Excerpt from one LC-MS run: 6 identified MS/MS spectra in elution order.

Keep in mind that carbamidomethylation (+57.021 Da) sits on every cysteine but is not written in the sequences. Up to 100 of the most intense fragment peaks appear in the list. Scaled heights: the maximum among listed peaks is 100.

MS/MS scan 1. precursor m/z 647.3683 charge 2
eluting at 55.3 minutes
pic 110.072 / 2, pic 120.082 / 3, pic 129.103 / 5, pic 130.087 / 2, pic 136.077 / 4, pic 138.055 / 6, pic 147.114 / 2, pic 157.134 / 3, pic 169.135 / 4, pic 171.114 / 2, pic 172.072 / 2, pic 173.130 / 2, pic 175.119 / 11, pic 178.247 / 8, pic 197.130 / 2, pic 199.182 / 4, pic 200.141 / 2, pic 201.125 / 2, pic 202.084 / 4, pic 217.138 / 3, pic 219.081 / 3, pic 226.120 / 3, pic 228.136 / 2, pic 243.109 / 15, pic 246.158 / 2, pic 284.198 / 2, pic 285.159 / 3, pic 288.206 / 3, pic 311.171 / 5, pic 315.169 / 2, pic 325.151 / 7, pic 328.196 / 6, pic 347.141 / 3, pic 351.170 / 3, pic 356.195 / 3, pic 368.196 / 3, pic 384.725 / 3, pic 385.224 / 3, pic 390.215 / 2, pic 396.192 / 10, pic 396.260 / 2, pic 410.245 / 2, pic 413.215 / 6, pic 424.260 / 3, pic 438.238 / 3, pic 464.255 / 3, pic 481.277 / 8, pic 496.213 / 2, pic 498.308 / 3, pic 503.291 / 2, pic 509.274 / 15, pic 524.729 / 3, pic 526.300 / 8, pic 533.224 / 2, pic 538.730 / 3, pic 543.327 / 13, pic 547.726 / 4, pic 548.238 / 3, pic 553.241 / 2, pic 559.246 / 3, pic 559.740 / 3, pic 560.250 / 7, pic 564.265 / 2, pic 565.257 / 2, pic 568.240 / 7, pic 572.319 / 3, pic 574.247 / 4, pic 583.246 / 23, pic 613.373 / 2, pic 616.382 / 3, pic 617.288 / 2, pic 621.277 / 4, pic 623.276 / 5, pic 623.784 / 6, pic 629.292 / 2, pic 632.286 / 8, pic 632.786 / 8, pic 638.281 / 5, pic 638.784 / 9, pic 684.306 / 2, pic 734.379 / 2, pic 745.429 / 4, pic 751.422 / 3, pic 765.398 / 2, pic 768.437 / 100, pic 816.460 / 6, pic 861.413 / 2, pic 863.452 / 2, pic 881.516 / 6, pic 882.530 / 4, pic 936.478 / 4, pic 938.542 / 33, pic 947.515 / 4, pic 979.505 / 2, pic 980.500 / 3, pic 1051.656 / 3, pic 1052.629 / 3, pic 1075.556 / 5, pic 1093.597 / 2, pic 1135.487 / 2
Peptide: AGNLGLPQPSLAR
Confidence: high
Other candidates: none in contention
Error: +1.5 ppm
Intensity explained: 48%
Fragment annotation: 171.114 int. LG | 172.072 int. GN | 173.130 int. SL-CO | 175.119 y1 | 200.141 int. NL-CO | 201.125 int. SL | 226.120 int. PQ | 228.136 int. NL | 243.109 b3 | 246.158 y2 | 284.198 int. LGL | 285.159 int. GNL | 328.196 a4 | 356.195 b4 | 384.725 y7(2+) | 396.192 b5-NH3 | 413.215 b5 | 498.308 a6 | 509.274 b6-NH3 | 526.300 b6 | 543.327 y5 | 734.379 b8-NH3 | 751.422 b8 | 768.437 y7 | 881.516 y8 | 938.542 y9

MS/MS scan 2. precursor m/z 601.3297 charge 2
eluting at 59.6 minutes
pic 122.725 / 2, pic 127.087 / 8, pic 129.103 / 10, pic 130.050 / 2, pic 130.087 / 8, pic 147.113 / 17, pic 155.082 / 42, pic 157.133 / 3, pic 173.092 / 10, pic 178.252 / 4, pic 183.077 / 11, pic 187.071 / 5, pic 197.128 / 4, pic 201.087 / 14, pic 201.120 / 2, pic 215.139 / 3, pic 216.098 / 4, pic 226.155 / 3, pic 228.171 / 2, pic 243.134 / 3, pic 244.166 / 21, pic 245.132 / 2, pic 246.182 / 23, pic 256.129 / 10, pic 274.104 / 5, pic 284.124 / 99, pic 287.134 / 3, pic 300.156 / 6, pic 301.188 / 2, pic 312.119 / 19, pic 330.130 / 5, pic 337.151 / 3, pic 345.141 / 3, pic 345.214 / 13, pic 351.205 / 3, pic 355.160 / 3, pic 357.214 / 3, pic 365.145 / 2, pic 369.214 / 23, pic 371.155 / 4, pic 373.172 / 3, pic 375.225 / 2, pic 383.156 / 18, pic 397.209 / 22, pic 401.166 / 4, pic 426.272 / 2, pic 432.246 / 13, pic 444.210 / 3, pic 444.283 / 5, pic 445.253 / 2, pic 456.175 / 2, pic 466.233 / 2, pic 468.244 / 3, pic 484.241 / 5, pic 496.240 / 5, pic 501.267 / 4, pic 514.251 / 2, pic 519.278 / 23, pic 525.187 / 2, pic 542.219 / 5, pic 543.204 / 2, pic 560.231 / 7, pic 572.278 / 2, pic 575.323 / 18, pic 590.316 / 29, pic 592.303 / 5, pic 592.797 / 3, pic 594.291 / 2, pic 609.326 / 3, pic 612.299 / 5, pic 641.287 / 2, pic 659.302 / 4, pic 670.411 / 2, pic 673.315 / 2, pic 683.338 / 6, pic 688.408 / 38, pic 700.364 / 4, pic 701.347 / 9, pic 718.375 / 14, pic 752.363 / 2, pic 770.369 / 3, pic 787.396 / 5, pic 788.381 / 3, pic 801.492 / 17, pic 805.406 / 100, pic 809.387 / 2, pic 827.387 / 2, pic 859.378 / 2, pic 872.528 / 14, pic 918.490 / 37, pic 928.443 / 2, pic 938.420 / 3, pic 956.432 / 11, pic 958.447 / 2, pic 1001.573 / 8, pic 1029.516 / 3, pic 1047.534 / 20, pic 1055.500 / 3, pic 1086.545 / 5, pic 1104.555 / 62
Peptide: EAEAILMVTPK
Confidence: high
Other candidates: none in contention
Error: +2.0 ppm
Intensity explained: 27%
Fragment annotation: 129.103 y1-H2O | 130.087 y1-NH3 | 147.113 y1 | 173.092 a2 | 183.077 b2-H2O | 201.087 b2 | 226.155 y2-H2O | 244.166 y2 | 312.119 b3-H2O | 330.130 b3 | 345.214 y3 | 373.172 a4 | 383.156 b4-H2O | 401.166 b4 | 426.272 y4-H2O | 444.283 y4 | 496.240 b5-H2O | 514.251 b5 | 575.323 y5 | 609.326 b6-H2O | 688.408 y6 | 801.492 y7 | 872.528 y8 | 1001.573 y9

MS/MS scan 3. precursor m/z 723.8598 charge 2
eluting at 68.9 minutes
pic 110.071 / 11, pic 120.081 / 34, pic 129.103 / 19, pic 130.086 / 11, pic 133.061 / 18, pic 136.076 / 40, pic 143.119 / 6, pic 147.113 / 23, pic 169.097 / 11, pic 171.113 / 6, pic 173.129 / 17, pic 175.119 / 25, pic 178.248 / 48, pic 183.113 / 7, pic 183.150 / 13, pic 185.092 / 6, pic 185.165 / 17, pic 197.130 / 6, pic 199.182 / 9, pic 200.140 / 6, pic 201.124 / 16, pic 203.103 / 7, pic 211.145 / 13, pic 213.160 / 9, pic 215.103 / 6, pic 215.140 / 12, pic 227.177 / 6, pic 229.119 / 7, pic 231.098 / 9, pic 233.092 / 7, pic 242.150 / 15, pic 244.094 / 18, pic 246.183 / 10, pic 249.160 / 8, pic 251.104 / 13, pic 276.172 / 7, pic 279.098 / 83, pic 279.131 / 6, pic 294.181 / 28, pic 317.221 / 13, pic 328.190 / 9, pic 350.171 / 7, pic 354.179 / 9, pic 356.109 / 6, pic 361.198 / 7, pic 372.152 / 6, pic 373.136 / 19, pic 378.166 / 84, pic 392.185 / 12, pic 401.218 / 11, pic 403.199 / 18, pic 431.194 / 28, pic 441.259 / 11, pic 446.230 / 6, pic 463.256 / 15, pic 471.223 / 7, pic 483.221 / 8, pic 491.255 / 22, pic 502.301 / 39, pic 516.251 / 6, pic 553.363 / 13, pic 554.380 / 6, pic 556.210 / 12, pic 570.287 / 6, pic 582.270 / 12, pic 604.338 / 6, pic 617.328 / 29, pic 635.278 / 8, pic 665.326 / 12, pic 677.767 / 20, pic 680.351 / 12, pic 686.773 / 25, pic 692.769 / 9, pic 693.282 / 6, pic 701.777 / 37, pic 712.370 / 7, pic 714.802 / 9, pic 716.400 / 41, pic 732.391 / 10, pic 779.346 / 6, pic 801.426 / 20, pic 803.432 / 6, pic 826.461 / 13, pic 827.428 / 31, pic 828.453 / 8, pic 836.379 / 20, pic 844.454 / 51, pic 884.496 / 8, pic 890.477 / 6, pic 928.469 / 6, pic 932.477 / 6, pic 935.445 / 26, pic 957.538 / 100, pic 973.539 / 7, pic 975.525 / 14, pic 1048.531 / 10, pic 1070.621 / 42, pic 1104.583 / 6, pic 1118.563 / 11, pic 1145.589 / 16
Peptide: TEAPIVGTGMEWR
Confidence: fairly high
Other candidates: none in contention
Error: +5.4 ppm
Intensity explained: 8%
Fragment annotation: 175.119 y1 | 203.103 a2 | 231.098 b2 | 361.198 y2 | 516.251 y9-NH3(2+) | 779.346 y6 | 836.379 y7 | 935.445 y8 | 1048.531 y9 | 1145.589 y10
Likely co-fragmented peptide: YDVILQVDGQAVK/2 at m/z 724.39, with 147.113 y1 | 246.183 y2 | 279.098 b2 | 317.221 y3 | 378.166 b3 | 491.255 b4 | 502.301 y5 | 604.338 b5 | 617.328 y6 | 716.400 y7 | 732.391 b6 | 844.454 y8 | 957.538 y9 | 1070.621 y10

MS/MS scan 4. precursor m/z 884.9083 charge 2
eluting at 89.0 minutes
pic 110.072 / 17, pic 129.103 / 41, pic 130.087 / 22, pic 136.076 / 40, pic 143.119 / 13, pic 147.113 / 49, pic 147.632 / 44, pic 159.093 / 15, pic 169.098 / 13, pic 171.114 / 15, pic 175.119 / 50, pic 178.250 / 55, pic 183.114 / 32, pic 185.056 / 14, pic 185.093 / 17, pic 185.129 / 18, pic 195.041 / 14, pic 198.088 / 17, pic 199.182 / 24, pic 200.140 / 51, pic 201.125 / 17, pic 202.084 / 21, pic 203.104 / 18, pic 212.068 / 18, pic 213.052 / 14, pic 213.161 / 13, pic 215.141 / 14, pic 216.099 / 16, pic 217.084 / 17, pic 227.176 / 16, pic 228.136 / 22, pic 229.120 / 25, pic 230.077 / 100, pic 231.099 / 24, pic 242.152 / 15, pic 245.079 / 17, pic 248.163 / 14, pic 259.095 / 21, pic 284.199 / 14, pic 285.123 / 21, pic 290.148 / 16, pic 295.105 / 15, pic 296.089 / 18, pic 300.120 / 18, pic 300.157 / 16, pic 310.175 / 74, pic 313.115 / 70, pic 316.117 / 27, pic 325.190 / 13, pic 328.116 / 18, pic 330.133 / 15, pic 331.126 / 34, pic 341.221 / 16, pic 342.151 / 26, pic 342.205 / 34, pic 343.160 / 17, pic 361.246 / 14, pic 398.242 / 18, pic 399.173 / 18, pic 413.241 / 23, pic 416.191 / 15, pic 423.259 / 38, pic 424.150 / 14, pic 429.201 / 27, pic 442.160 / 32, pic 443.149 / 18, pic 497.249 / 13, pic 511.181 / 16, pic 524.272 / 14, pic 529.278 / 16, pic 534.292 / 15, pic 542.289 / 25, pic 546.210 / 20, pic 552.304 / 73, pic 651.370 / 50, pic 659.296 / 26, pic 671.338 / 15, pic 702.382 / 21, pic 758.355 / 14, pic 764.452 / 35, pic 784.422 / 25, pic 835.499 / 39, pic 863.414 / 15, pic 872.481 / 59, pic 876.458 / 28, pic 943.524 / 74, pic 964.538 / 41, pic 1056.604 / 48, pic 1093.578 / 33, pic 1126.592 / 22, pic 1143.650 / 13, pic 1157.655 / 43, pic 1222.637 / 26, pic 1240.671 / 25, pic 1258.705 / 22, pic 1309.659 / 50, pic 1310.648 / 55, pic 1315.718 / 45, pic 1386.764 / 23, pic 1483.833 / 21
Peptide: DNTESEEEALVEIYK
Confidence: high
Other candidates: none in contention
Error: -1.7 ppm
Intensity explained: 38%
Fragment annotation: 129.103 y1-H2O | 130.087 y1-NH3 | 136.076 Y immonium | 147.113 y1 | 202.084 a2 | 212.068 b2-H2O | 213.052 b2-NH3 | 230.077 b2 | 284.199 int. ALV | 310.175 y2 | 313.115 b3-H2O | 330.133 int. EEA | 331.126 b3 | 342.205 int. LVE | 413.241 int. EALV | 423.259 y3 | 442.160 b4-H2O | 443.149 b4-NH3 | 534.292 y4-H2O | 552.304 y4 | 651.370 y5 | 764.452 y6 | 835.499 y7 | 964.538 y8 | 1093.578 y9 | 1222.637 y10 | 1309.659 y11

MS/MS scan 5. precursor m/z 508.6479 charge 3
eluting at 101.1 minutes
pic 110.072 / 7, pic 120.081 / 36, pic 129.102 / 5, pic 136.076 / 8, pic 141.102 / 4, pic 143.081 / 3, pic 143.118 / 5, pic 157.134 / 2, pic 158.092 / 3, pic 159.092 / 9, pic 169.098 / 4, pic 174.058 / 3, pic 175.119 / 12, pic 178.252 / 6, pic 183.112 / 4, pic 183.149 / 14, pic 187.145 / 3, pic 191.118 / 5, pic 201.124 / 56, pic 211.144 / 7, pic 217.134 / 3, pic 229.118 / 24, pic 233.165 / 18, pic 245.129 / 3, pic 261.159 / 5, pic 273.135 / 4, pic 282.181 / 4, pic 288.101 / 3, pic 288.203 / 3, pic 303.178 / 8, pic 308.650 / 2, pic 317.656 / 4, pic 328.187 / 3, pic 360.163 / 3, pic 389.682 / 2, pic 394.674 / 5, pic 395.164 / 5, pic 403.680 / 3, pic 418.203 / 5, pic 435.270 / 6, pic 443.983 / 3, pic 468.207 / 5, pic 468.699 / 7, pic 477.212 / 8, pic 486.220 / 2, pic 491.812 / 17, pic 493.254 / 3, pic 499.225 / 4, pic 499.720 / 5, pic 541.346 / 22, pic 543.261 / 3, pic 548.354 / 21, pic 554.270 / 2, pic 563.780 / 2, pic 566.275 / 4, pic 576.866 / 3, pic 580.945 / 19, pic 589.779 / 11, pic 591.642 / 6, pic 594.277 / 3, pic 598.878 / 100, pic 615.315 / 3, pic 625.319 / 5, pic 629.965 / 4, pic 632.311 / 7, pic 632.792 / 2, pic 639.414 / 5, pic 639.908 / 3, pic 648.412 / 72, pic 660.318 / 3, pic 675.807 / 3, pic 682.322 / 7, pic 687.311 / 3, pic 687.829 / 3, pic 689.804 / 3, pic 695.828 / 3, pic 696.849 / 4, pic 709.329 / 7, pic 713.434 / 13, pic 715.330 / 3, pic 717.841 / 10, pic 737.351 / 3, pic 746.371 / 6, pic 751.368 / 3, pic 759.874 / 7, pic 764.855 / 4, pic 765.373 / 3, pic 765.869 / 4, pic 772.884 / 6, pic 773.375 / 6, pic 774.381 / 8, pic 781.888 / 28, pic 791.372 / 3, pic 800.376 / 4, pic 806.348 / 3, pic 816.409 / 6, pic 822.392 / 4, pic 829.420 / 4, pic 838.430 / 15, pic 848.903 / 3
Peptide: DLVTLLRPLVGTAR
Confidence: high
Other candidates: none in contention
Error: +1.5 ppm
Intensity explained: 39%
Fragment annotation: 158.092 y1-NH3 | 175.119 y1 | 201.124 a2 | 229.118 b2 | 328.187 b3 | 435.270 y8(2+) | 491.812 y9(2+) | 548.354 y10(2+) | 598.878 y11(2+) | 648.412 y12(2+) | 713.434 y7

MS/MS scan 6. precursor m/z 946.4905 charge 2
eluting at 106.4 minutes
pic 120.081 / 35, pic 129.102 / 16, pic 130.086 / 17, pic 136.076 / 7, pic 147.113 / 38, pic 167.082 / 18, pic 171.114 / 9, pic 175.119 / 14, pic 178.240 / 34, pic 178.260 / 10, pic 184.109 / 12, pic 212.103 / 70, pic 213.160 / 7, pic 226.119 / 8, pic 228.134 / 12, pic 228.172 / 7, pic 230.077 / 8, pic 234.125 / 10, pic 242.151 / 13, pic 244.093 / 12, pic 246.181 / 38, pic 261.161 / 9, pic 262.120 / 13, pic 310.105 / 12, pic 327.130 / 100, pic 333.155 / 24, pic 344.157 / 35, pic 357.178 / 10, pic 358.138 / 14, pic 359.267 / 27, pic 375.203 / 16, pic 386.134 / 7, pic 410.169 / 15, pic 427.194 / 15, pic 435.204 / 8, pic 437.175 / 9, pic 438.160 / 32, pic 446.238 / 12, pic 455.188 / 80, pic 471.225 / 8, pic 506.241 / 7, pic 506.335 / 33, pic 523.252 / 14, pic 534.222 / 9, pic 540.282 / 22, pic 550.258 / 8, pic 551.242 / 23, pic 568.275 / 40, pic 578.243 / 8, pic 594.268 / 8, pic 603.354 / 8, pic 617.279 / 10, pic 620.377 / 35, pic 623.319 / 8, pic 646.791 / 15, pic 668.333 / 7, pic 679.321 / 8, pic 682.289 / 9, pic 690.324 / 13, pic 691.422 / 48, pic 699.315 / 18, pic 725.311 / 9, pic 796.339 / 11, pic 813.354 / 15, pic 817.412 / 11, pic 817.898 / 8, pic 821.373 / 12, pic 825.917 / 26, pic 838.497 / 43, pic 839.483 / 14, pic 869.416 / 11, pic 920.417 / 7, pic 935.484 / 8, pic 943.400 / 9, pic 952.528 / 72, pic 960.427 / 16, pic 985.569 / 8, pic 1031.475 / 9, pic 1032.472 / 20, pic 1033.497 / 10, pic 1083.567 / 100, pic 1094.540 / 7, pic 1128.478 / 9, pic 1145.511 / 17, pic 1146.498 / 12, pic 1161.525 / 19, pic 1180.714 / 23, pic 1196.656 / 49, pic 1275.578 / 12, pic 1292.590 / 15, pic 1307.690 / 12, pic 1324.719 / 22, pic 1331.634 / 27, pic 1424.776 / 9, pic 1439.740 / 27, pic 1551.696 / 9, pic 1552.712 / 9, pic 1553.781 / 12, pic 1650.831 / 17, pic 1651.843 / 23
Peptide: AGIPNDQLMNFANFLVK
Confidence: high
Other candidates: none in contention
Error: +0.1 ppm
Intensity explained: 57%
Fragment annotation: 120.081 F immonium | 129.102 y1-H2O | 130.086 y1-NH3 | 147.113 y1 | 228.172 y2-H2O | 242.151 b3 | 246.181 y2 | 327.130 int. PND | 333.155 int. NFA | 357.178 int. DQL | 358.138 int. NDQ | 359.267 y3 | 375.203 int. NFL | 446.238 int. ANFL | 455.188 int. PNDQ | 471.225 int. NDQL | 506.241 int. LMNF | 506.335 y4 | 540.282 a6 | 550.258 b6-H2O | 551.242 b6-NH3 | 568.275 b6 | 603.354 y5-NH3 | 620.377 y5 | 691.422 y6 | 699.315 int. PNDQLM | 817.412 y14-NH3(2+) | 825.917 y14(2+) | 838.497 y7 | 952.528 y8 | 1083.567 y9 | 1196.656 y10 | 1307.690 y11-NH3 | 1324.719 y11 | 1439.740 y12 | 1553.781 y13 | 1650.831 y14 | 1651.843 y14 13C

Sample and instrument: The biological source of the sample is Moorella thermoacetica ATCC 39073. Conditions of this sample: strain: ATCC 39073. Cleavage enzyme: trypsin. Measured on Orbitrap Fusion Lumos (HCD).